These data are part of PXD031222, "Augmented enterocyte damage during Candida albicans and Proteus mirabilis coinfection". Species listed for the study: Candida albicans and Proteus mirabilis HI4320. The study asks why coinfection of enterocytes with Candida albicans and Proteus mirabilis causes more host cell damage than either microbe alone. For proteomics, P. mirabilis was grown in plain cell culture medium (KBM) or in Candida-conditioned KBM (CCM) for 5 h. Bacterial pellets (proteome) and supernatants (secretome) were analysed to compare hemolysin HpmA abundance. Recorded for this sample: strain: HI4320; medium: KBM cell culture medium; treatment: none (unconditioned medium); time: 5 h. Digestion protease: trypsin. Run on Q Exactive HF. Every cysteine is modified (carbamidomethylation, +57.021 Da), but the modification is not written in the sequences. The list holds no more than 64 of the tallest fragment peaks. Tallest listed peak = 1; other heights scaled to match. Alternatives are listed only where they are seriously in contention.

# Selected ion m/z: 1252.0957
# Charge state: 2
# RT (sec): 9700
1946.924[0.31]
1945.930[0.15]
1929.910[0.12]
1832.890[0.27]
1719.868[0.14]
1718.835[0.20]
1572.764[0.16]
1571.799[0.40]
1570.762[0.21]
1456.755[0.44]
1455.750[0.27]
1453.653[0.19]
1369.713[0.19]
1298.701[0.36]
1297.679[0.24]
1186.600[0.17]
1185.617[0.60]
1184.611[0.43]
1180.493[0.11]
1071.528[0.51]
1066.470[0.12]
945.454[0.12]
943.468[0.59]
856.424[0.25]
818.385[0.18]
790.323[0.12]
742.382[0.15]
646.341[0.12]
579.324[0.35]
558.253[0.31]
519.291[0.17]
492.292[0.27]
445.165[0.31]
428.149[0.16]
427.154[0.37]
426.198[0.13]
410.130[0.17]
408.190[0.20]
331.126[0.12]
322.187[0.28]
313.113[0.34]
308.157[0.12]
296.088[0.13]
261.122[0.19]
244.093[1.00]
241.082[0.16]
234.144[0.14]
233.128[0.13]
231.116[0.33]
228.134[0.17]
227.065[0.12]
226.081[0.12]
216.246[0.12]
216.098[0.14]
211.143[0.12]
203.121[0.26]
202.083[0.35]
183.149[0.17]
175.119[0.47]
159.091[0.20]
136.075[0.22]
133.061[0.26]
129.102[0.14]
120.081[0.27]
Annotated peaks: [(244.093, "b2"), (1185.617, "y10 13C"), (943.468, "y8"), (1071.528, "y9"), (175.119, "y1"), (1456.755, "y13 13C"), (1184.611, "y10"), (427.154, "b4-H2O"), (579.324, "y5"), (202.083, "internal SN"), (313.113, "b3-H2O"), (1946.924, "y17 13C"), (558.253, "b5"), (445.165, "b4"), (322.187, "y2"), (120.081, "immonium F"), (1455.750, "y13"), (492.292, "y4"), (856.424, "y7"), (1297.679, "y11"), (136.075, "immonium Y"), (1570.762, "y14"), (228.134, "internal NI"), (428.149, "b4-NH3"), (1945.930, "y17"), (742.382, "y6"), (216.098, "a2"), (331.126, "b3"), (226.081, "b2-H2O"), (227.065, "b2-NH3")]
Putative peptide: DQSNINNFDSALLQSNYSGLFR
How sure: confident
Mods: none
Formula: C108H163N31O38
Precursor mass error: -0.3 ppm
Explained intensity: 61%
Bonds covered: 16 of 21
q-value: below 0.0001
Protein match: LPS-assembly protein LptD (imp, B4F2H9)
Location: 523-544
Species: Proteus mirabilis
Precursor neutral mass: 2502.177 Da
Residues whose order the peaks leave open: D1-Q2, N6-F8, S10-A11, G19-L20